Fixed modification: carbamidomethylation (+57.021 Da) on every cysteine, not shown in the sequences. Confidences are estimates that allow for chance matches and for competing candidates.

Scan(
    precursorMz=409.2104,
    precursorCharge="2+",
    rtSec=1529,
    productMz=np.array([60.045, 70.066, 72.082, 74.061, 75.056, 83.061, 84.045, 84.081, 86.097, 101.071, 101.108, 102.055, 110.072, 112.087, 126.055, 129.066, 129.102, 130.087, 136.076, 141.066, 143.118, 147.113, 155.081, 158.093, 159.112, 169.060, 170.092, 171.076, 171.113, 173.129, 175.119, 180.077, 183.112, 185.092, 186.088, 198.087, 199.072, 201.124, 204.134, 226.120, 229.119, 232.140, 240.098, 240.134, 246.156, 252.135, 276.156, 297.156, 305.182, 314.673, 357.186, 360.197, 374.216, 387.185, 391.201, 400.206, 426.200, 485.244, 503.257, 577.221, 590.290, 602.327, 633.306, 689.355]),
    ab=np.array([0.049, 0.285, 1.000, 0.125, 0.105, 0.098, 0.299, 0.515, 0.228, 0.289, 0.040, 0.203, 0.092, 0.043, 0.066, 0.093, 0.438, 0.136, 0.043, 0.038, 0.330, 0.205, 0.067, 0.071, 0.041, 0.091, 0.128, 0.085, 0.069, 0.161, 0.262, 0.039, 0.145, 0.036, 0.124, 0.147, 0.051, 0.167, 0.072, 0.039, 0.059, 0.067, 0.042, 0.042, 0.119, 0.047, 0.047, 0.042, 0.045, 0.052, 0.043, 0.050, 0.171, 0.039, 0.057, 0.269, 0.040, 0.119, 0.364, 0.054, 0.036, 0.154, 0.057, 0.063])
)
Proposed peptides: {"QSVEQAR": 0.99}
Formula: C32H56N12O13; Calculated monoisotopic mass: 816.4090 Da; Precursor error: -3.3 ppm; Matched intensity: 45%; Backbone bonds with an ion: 6 of 6; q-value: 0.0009; Neutral mass: 816.406 Da
Peaks accounted for: 60.045 is immonium S | 72.082 is immonium V | 84.045 is immonium E-H2O | 101.071 is a1 | 102.055 is immonium E | 112.087 is immonium R-NH3 | 158.093 is y1-NH3 | 175.119 is y1 | 198.087 is b2-H2O | 199.072 is b2-NH3 | 246.156 is y2 | 252.135 is y4++ | 297.156 is b3-H2O | 357.186 is y3-NH3 | 374.216 is y3 | 400.206 is precursor-H2O++ | 426.200 is b4-H2O | 485.244 is y4-H2O | 503.257 is y4 | 602.327 is y5 | 689.355 is y6

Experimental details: The sample material stems from Glycine max. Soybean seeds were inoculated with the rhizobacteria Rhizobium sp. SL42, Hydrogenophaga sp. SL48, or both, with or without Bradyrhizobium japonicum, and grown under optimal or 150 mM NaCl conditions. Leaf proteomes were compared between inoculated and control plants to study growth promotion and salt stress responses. The digesting enzyme was trypsin. Acquisition instrument: Q Exactive HF.